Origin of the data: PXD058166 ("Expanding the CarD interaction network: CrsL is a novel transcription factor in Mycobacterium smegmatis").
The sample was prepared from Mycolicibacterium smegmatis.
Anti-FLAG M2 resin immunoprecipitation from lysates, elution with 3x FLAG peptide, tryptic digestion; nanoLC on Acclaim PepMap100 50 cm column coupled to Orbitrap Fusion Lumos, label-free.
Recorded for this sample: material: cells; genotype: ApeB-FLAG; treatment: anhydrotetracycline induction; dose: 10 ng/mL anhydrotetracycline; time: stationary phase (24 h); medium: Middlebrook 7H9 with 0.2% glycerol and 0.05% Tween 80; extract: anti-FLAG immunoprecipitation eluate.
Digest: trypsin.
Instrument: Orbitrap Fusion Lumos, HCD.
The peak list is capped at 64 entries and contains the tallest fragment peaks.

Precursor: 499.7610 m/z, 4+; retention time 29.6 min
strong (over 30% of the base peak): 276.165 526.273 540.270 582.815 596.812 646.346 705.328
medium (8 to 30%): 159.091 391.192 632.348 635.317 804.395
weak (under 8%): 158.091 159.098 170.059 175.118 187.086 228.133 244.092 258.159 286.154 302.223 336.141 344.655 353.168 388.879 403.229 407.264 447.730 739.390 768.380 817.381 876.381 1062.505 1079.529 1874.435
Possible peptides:
1) RTGRPYYNAIVWQDTR, probability 0.99
PTMs: none; Elemental formula: C89H134N28O25; Calculated monoisotopic mass: 1995.0075 Da; Error: +3.7 ppm; Matched intensity: 70%; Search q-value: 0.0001; From protein: Glycerol kinase (glpK, I7FVN6); Protein positions: 91-106; Measured neutral mass: 1995.015 Da
Matched peaks: 540.270: b9^2, 596.812: b10^2, 276.165: y2, 705.328: y5, 646.346: b11^2, 804.395: y6, 159.091: Imm-W, 391.192: y3, 175.118: y1, 353.168: y5^2, 344.655: y5-17^2, 447.730: b7^2, 739.390: b12^2, 286.154: int. VW, 158.091: b3^2, 244.092: int. QD, 1062.505: b9-17, 258.159: int. VW-28, 1079.529: b9